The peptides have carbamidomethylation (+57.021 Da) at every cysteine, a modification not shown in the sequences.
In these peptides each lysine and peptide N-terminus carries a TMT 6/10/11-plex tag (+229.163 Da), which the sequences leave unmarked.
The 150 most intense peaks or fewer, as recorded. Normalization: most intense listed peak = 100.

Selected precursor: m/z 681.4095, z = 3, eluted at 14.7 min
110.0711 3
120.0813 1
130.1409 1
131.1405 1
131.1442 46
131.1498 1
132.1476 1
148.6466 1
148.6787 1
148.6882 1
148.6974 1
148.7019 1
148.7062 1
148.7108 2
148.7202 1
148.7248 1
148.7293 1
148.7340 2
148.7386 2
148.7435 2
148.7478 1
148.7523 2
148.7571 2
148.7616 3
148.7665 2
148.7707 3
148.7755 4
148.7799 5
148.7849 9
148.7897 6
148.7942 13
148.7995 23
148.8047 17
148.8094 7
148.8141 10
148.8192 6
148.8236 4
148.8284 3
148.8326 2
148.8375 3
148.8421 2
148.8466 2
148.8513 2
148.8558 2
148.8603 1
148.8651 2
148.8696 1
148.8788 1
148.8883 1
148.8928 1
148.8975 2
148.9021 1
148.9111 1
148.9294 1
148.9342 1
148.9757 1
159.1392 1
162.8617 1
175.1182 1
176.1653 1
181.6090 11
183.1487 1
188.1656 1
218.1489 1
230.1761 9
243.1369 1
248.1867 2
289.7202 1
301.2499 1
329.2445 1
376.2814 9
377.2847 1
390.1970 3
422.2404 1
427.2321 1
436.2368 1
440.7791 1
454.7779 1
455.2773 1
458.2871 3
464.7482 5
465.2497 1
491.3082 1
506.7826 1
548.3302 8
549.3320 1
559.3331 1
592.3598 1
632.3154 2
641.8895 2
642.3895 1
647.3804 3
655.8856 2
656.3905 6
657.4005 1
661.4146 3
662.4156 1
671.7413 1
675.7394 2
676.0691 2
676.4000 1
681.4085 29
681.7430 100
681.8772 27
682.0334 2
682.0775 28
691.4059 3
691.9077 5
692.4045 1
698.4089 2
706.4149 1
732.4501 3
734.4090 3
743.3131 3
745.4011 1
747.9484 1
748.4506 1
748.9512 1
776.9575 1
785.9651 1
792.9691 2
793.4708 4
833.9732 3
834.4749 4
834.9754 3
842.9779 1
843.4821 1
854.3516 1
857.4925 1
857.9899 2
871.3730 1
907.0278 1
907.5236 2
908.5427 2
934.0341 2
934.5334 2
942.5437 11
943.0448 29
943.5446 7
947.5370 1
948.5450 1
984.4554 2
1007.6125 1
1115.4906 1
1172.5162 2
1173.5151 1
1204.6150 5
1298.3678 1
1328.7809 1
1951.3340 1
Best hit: VETRPIVASQAIGDK, probability 90%
Mods: only the fixed ones
Calculated mass: 2041.1937 Da
Bond coverage: 9 of 14
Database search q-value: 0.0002
Protein match: Multidrug efflux pump subunit AcrA (acrA, P0AE07)
Protein positions: 332-346
Neutral mass: 2041.207 Da
Order not fixed by the main ion series: R4-A8, S9-Q10
Explained peaks: y1 (376.2814); y2 (491.3082); y3 (548.3302); y4 (661.4146); y5 (732.4501); y7 (947.5370); y13(2+) (792.9691); y14(2+) (857.4925); b1 (329.2445); b2 (458.2871); b3 (559.3331); b10(2+) (655.8856); b11(2+) (691.4059); b12(2+) (747.9484); b14(2+) (833.9732); y6-NH3(2+) (422.2404); b4-NH3 (698.4089); b6-NH3 (908.5427); b6-NH3(2+) (454.7779); b7-NH3 (1007.6125); b10-NH3(2+) (647.3804); a1 (301.2499); precursor-NH3(3+) (675.7394); precursor(3+) (681.4085); reporter (130.1409); reporter (131.1405); reporter (131.1442); reporter (131.1498); reporter+i (132.1476); y1+i (377.2847); b6-NH3(2+)+i (455.2773); y3+i (549.3320); y4+i (662.4156); precursor-NH3(3+)+i (676.0691); precursor-NH3(3+)+2i (676.4000); b12(2+)+i (748.4506); b12(2+)+2i (748.9512); b14(2+)+i (834.4749); b14(2+)+2i (834.9754); y14(2+)+i (857.9899); y7+i (948.5450)

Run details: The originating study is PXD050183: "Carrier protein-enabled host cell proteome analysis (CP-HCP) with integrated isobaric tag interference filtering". The sample was prepared from Escherichia coli. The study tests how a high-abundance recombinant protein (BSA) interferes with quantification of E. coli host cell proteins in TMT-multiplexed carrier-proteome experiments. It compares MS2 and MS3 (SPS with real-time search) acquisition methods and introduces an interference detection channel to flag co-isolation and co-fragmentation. Cleaved with trypsin. Acquisition: HCD on Orbitrap Fusion.